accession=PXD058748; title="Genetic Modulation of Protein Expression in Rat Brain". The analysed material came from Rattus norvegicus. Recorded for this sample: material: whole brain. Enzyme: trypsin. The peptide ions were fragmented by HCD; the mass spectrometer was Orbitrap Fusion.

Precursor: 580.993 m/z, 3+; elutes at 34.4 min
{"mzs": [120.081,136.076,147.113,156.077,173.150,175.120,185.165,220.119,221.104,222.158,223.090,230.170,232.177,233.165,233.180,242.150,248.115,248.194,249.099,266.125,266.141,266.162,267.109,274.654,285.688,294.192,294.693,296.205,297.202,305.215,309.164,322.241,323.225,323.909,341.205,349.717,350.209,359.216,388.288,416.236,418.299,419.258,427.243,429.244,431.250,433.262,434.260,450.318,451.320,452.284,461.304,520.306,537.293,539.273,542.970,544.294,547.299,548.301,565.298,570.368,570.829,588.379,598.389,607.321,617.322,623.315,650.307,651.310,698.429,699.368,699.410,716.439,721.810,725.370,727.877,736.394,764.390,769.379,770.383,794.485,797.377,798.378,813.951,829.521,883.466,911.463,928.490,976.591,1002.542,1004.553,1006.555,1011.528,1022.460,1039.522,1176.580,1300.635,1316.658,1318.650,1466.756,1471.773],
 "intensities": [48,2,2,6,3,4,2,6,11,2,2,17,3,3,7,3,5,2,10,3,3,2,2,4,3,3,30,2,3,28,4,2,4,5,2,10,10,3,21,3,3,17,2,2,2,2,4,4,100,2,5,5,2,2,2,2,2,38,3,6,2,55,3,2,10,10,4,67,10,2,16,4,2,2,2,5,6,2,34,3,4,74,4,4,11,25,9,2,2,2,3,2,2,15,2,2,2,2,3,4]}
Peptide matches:
#1 [TMTpro]-EGC[Carbamidomethyl]FIIEHK[TMTpro] (prob. 99%)
Modified residues: a TMTpro tag on the N-terminus, carbamidomethylation on C3 and a TMTpro tag on K9 | Elemental formula: C66[13C]14H127N15[15N]4O21S | Share of listed intensity explained: 59% | Cleavages seen: 7 of 8 | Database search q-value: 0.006 | Species: Rattus norvegicus | Residues whose order the peaks leave open: G2-C3
Explained peaks:
y1	451.320
y2	588.379
y2 2+	294.693
y3 2+	359.216
b1	434.260
b3	651.310
b4	798.378
b5	911.463
y2-H2O	570.368
y3-H2O	699.410
y3-H2O 2+	350.209
a3	623.315
a4	770.383
a5	883.466
internal EH-H2O	249.099
internal EH	267.109
imm F	120.081
intact tag	305.215